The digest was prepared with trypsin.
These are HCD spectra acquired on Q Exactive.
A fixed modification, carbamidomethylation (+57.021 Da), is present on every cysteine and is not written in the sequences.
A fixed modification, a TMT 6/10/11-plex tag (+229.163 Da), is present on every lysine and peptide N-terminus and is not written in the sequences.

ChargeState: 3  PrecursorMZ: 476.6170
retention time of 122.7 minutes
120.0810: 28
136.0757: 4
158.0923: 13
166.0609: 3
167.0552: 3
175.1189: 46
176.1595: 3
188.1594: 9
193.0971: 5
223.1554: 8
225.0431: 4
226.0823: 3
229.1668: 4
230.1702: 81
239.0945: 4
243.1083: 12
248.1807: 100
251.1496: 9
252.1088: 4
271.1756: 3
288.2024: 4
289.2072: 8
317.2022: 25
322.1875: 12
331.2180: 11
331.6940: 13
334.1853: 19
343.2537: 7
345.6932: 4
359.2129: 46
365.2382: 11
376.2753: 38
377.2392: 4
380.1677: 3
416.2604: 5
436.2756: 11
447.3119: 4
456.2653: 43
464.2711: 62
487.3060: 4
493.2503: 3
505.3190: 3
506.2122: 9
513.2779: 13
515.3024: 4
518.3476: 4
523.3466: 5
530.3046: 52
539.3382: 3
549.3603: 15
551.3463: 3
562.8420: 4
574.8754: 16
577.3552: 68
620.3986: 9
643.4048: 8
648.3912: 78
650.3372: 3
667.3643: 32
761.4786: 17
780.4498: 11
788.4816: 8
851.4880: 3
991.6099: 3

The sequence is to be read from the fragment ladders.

A precursor at m/z 476.6170 with charge 3+ means a neutral mass of 1426.829 Da.

y ions read from the C-terminal end; the starting point is water plus a proton (19.018):
y1 175.1189: +156.1011 = R
y2 288.2024: +113.0835 = L/I
y3 416.2604: +128.0580 = Q
y4 530.3046: +114.0442 = N
y5 667.3643: +137.0597 = H
y6 780.4498: +113.0855 = L/I
y7 851.4880: +71.0382 = A
What remains between the final y ion and the whole peptide (MH+)? 576.35 = a gap, not read here

Beginning at a proton (1.007), read the b ions from the N-terminus:
b1 317.2022: +316.1949 = S with the terminal +229.16
b2 464.2711: +147.0689 = F
b3 577.3552: +113.0841 = L/I
b4 648.3912: +71.0360 = A
b5 761.4786: +113.0874 = L/I

The peptide SFLALHNQIR is the match, with a theoretical mass of 1426.825 Da. These steps cannot tell L from I.

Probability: 99%
Fragment annotation:
mz,ion
175.1189,y1
288.2024,y2
416.2604,y3
530.3046,y4
667.3643,y5
334.1853,y5++
780.4498,y6
851.4880,y7
317.2022,b1
464.2711,b2
577.3552,b3
648.3912,b4
761.4786,b5
158.0923,y1-NH3
271.1756,y2-NH3
513.2779,y4-NH3
650.3372,y5-NH3
289.2072,a1
436.2756,a2
549.3603,a3
620.3986,a4
223.1554,int(LH-CO)
243.1083,int(NQ)
251.1496,int(LH)
252.1088,int(HN)
322.1875,int(ALH)
380.1677,int(HNQ)
493.2503,int(LHNQ)
120.0810,imm(F)
230.1702,cleaved tag